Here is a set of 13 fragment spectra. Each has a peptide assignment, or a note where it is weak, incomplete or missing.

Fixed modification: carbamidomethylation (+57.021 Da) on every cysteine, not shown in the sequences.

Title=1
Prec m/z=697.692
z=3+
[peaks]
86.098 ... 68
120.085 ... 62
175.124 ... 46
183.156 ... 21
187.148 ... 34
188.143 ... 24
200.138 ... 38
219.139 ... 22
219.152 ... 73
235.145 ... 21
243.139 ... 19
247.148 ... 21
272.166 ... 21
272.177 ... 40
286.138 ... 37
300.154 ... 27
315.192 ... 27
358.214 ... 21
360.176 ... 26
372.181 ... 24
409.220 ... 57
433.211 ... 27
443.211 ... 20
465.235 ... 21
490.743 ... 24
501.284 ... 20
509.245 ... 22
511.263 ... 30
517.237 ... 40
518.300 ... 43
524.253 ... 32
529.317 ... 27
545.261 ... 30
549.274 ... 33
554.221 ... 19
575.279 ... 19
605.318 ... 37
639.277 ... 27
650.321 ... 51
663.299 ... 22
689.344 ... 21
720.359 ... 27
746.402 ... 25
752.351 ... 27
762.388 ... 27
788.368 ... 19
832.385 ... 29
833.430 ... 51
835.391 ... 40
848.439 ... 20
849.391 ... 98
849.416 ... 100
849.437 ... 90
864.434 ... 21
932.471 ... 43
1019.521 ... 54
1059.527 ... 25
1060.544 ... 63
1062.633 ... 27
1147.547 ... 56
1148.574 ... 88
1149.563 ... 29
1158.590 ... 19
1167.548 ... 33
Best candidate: unassigned

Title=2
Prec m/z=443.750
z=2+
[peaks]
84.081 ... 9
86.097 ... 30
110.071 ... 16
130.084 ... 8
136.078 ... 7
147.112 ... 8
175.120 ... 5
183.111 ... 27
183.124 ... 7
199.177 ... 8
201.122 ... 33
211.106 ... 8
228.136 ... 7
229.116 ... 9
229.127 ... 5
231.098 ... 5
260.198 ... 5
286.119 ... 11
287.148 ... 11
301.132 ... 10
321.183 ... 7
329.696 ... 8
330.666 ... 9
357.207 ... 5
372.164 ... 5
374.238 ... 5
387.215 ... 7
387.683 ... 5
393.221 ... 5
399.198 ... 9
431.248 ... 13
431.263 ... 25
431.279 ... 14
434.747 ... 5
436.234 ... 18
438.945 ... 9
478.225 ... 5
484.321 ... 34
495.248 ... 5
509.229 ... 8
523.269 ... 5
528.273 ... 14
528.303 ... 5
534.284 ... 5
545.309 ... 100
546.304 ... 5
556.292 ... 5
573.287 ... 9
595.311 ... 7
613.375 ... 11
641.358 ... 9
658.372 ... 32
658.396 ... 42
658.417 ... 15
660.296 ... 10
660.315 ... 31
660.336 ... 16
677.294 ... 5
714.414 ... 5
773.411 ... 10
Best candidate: EVINGNIK
Conf.: probable
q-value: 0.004 | Organism: Homo sapiens | Order not fixed by the main ion series: E1-V2
What each peak is: 545.309 y5, 658.396 y6, 201.122 a2, 86.097 L/I immonium, 431.263 y4, 528.273 y5-17, 84.081 K-17 immonium, 229.116 b2, 399.198 internal INGN, 641.358 y6-17, 211.106 b2-18, 130.084 y1-17, 147.112 y1, 329.696 y6^2, 228.136 internal IN, 321.183 y6-17^2, 434.747 precursor-18^2, 260.198 y2, 357.207 y3-17, 374.238 y3, 495.248 b5-18

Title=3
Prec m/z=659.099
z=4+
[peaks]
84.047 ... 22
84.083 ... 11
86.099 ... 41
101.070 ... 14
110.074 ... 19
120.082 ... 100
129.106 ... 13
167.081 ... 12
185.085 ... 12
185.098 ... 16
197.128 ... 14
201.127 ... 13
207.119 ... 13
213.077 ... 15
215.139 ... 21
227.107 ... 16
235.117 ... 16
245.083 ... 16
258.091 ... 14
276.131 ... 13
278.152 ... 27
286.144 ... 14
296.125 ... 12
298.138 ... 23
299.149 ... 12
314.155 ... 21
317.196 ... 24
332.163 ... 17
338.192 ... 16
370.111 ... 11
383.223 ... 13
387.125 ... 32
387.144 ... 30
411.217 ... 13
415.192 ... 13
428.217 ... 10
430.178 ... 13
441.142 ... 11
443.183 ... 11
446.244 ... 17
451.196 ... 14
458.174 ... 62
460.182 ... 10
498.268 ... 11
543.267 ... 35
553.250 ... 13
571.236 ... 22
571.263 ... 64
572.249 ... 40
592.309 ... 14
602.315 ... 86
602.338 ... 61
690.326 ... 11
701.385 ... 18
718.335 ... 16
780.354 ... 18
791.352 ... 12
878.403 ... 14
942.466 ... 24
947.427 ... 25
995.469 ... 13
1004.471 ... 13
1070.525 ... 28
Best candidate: unknown

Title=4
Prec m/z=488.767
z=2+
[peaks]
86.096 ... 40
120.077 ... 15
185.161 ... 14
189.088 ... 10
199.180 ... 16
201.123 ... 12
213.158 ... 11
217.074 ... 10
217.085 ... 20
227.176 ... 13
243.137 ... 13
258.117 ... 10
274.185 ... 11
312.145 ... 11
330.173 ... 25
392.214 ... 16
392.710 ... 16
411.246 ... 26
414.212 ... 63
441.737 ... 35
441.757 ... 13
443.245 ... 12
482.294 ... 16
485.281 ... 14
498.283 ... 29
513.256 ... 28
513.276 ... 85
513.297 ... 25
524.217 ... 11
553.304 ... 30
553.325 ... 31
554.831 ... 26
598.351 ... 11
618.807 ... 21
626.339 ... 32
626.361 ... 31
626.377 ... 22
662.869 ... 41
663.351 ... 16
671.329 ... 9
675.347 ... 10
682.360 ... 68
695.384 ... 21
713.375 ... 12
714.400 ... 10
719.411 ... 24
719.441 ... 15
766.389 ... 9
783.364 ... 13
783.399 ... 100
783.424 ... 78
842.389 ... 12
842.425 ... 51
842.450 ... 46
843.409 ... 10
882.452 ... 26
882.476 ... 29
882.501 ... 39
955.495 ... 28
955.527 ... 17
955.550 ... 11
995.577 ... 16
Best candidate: unknown

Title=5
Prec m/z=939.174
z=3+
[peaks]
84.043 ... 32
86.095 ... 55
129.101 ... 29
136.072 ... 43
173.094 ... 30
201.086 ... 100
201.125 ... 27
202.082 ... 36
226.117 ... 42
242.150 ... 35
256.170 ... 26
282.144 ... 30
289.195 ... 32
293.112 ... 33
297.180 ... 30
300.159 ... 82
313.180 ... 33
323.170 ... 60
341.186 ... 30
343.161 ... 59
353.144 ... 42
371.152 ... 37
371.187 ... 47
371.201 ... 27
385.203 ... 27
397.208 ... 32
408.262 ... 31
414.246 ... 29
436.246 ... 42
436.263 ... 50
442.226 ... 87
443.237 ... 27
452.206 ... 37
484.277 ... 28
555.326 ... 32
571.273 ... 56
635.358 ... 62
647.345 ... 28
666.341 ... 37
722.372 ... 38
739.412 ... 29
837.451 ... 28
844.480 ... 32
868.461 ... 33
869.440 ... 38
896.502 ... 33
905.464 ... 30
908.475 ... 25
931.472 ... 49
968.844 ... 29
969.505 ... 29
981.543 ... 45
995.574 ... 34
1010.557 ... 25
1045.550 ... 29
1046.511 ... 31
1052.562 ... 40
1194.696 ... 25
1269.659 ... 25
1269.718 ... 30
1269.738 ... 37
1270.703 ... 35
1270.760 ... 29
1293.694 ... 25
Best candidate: unidentified

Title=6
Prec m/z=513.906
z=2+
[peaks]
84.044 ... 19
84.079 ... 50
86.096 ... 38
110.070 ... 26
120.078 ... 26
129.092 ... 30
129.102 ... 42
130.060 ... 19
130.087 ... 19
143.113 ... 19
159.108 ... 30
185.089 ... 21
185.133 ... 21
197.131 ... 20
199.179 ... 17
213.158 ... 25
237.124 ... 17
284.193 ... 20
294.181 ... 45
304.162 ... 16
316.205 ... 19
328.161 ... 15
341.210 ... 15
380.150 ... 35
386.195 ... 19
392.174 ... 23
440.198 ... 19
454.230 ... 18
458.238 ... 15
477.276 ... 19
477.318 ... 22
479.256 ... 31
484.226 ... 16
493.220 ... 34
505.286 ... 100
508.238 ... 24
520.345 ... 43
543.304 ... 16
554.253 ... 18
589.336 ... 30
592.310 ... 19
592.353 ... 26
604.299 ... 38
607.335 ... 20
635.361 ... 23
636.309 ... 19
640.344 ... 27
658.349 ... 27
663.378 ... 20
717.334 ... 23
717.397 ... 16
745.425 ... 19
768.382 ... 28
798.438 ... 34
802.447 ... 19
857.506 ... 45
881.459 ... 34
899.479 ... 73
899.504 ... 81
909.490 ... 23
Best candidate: no reliable match

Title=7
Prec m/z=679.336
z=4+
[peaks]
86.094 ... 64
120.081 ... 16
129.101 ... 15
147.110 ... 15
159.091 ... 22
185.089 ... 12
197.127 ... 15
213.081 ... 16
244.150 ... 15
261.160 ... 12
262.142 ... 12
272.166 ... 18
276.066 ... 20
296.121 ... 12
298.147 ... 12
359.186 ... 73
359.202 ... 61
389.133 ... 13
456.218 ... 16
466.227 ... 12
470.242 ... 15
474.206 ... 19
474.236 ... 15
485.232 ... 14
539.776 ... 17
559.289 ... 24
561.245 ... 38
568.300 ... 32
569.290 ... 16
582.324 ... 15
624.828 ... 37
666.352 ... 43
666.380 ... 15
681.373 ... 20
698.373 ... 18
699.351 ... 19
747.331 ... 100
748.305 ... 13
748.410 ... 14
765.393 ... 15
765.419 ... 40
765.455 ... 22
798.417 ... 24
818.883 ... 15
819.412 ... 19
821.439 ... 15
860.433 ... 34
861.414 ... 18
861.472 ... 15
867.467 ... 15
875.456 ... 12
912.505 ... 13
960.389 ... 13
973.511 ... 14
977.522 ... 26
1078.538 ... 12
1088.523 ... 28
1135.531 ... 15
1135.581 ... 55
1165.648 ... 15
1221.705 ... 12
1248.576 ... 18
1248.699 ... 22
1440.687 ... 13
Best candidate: unknown

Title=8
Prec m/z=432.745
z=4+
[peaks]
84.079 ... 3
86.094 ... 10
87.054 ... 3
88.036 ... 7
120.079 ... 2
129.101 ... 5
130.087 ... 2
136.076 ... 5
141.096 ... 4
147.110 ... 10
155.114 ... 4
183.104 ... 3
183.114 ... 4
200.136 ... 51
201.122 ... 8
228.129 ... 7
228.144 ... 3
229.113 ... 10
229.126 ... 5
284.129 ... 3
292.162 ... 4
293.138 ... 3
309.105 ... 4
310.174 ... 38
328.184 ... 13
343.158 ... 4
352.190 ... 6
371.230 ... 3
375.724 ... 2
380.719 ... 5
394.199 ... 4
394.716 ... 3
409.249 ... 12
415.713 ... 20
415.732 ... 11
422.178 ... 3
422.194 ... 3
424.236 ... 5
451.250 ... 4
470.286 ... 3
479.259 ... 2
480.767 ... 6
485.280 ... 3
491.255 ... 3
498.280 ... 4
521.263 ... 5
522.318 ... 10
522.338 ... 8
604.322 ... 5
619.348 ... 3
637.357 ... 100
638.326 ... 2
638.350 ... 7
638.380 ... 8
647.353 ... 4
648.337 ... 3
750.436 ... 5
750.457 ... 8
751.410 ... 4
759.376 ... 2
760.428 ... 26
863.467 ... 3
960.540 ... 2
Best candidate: no confident match

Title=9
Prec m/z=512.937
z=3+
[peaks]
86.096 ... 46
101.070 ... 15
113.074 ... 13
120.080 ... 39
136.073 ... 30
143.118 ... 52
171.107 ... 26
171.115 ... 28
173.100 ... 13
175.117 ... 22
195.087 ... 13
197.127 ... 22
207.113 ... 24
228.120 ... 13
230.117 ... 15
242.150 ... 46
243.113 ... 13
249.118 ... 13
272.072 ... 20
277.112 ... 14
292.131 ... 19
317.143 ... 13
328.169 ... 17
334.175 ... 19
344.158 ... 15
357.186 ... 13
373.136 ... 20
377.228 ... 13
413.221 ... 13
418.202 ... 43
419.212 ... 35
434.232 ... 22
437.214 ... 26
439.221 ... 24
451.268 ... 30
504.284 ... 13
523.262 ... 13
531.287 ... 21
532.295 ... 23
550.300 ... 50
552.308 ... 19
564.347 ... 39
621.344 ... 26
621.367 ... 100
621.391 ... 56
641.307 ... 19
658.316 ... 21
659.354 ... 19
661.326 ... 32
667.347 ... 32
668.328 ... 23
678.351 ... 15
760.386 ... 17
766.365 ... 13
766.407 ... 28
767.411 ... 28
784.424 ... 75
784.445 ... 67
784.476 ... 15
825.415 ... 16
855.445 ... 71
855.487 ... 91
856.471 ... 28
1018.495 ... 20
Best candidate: TASGVNQLVDIYEK
Conf.: uncertain
What each peak is: 86.096 L/I immonium, 667.347 y5, 136.073 Y immonium, 766.407 y6, 439.221 y3, 658.316 b7, 334.175 y5^2, 552.308 y4, 317.143 b4, 504.284 y8^2

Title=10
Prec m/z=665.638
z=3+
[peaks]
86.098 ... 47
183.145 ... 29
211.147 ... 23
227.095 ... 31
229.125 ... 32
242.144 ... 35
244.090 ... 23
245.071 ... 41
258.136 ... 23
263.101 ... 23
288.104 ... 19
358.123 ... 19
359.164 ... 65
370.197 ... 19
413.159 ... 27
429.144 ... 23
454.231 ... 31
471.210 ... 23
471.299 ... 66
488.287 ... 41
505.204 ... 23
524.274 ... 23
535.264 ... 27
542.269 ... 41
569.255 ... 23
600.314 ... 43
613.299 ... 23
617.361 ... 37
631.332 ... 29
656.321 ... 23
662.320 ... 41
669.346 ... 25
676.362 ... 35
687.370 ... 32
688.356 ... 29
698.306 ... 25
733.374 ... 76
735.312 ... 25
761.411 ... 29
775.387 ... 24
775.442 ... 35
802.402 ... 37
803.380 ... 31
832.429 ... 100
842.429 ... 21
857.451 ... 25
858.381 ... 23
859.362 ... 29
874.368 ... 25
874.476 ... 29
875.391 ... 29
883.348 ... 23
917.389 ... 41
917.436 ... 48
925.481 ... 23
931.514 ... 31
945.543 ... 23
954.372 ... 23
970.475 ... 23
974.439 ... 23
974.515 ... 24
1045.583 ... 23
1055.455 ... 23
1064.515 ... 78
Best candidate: none found

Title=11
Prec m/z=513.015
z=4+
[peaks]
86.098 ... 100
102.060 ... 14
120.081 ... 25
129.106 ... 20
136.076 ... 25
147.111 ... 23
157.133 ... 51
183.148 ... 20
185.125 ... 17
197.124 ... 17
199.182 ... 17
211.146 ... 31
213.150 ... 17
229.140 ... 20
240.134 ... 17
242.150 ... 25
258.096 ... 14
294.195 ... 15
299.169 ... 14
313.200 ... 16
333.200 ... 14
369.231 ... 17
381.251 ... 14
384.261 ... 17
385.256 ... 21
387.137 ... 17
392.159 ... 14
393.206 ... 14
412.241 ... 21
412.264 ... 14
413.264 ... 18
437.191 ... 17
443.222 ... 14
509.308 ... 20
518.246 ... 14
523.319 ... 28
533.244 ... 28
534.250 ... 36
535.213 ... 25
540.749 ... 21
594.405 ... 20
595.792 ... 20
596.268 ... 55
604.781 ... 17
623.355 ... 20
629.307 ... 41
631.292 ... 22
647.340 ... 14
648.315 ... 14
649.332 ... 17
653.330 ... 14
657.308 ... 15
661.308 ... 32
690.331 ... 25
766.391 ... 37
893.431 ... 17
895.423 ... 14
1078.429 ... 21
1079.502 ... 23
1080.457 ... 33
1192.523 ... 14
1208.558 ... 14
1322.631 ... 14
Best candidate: none found

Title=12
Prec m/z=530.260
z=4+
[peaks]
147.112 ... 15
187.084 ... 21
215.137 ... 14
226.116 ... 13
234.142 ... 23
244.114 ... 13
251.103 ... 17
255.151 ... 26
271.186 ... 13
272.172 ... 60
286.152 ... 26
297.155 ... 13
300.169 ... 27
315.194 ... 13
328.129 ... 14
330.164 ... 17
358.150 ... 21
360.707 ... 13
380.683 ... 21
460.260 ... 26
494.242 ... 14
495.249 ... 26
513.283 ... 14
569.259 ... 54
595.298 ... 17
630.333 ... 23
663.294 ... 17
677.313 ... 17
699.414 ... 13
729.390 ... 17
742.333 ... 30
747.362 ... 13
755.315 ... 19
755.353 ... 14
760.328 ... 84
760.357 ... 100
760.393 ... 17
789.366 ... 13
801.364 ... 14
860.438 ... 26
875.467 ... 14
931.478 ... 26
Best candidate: unidentified

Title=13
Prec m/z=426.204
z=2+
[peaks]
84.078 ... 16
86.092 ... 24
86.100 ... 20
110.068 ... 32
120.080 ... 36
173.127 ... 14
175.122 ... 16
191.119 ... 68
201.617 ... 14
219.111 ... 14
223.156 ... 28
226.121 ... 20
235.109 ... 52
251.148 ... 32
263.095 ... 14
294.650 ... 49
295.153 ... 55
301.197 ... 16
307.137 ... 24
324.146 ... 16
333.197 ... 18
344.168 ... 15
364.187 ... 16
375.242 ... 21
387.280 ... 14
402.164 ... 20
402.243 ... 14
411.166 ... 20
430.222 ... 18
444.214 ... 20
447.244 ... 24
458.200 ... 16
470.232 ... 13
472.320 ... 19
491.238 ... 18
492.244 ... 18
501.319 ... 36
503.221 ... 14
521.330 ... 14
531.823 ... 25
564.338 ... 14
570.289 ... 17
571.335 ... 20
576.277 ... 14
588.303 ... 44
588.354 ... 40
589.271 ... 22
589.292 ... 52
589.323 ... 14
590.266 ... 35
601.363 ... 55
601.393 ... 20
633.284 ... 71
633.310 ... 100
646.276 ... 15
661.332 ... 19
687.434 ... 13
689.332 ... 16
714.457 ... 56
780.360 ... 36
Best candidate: AFGNEWK
Conf.: uncertain
What each peak is: 633.310 y5, 191.119 a2, 120.080 F immonium, 780.360 y6, 333.197 y2, 576.277 y4, 219.111 b2

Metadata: The sample originates from Homo sapiens. Tryptic peptides from 4 µg cell lysate, injected onto 2 m monolithic silica C18 capillary column (100 µm i.d.), 8 h gradient at 500 nL/min, TripleTOF 5600. Digest: trypsin. The peptides were measured on TripleTOF 5600.